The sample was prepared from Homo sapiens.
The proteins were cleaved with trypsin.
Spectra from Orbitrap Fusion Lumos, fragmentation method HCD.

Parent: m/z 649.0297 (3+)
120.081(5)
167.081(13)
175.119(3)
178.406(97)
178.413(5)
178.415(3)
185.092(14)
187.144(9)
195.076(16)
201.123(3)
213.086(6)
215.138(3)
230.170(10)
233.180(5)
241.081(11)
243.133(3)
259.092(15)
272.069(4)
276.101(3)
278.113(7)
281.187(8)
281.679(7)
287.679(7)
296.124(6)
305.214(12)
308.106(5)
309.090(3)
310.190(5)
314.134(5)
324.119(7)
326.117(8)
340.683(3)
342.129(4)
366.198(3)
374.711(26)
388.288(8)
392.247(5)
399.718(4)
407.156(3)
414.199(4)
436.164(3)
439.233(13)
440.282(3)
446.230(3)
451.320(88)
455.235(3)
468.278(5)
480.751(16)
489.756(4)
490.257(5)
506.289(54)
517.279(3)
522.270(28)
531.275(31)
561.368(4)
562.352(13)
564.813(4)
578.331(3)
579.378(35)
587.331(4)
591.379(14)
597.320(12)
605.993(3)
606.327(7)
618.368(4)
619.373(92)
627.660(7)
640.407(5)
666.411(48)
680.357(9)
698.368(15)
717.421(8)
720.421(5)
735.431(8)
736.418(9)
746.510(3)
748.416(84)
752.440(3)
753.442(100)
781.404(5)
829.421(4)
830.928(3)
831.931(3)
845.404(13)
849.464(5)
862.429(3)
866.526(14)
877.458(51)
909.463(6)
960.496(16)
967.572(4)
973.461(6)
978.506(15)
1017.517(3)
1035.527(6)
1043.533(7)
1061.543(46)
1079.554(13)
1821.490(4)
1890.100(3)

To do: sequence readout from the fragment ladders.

The precursor is at m/z 649.0297, its charge is 3+, and its neutral mass is 1944.067 Da.

Series: y; read from: C-terminus; start: water plus a proton (19.018):
y1 451.320: +432.302 = K(+304.21)
y2 579.378: +128.058 = Q
y3 666.411: +87.033 = S
y4 753.442: +87.031 = S
y5 866.526: +113.084 = L/I
y6 967.572: +101.046 = T
Last y ion to whole peptide (MH+): 977.50 = a stretch that the mass alone does not identify

b ladder (N-terminus first), start = proton (1.007):
b1 392.247: +391.240 = S with the terminal +304.21
b2 506.289: +114.042 = N
b3 619.373: +113.084 = L/I
b4 748.416: +129.043 = E
b5 877.458: +129.042 = E
b6 978.506: +101.048 = T
b7 1079.554: +101.048 = T

Match: [+304.2071]-SNIEETTISSQK[+304.2071], calculated mass 1944.066 Da. The ladders do not distinguish L from I.

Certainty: 99%
Fragment ions: 451.320: y1, 579.378: y2, 666.411: y3, 753.442: y4, 866.526: y5, 967.572: y6, 392.247: b1, 506.289: b2, 619.373: b3, 748.416: b4, 877.458: b5, 978.506: b6, 1079.554: b7, 561.368: y2-H2O, 562.352: y2-NH3, 281.679: y2-NH3^2, 735.431: y4-H2O, 736.418: y4-NH3, 960.496: b6-H2O, 1061.543: b7-H2O, 591.379: a3, 720.421: a4, 849.464: a5, 187.144: internal TI-CO, 201.123: internal IS, 215.138: internal TI, 241.081: internal EE-H2O, 243.133: internal IE, 259.092: internal EE, 305.214: tag ion